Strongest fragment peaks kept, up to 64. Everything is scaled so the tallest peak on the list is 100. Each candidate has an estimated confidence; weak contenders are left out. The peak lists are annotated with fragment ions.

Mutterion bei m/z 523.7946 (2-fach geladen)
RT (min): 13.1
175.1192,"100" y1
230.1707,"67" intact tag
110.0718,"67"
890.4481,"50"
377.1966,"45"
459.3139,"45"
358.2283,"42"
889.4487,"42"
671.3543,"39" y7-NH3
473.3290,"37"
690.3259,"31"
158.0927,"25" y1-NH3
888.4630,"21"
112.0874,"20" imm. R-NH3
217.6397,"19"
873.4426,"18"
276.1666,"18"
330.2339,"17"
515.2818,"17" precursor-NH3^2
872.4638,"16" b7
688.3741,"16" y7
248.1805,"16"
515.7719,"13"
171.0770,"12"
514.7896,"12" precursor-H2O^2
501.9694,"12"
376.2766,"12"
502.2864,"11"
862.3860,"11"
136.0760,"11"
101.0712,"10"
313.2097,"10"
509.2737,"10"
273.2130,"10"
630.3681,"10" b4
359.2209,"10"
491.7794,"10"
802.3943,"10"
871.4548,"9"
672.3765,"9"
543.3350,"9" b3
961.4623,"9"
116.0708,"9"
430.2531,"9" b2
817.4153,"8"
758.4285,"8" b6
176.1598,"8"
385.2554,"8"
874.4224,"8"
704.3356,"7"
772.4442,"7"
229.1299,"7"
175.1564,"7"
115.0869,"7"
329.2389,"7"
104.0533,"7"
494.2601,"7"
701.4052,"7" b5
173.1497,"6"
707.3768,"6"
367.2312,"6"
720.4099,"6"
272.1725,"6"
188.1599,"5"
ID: (+229.16)-EALSAGNR
How sure: 0.99
Not ruled out: none found
Mods: a TMT 6/10/11-plex tag on the N-terminus
Formula: C40[13C]4H76N13[15N]O15
Calculated monoisotopic mass: 1045.5719 Da
Cleavages seen: 7 of 7
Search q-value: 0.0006
Precursor neutral mass: 1045.575 Da
Order taken from the database: none

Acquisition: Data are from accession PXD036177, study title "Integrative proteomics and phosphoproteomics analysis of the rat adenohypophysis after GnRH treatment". Sampled organism(s): Rattus norvegicus. Sample conditions: material: adenohypophysis; multiplexed conditions: negative control and GnRH (gonadorelin) treated. Proteins were cut into peptides with trypsin. Instrument: Q Exactive HF (fragmentation by HCD).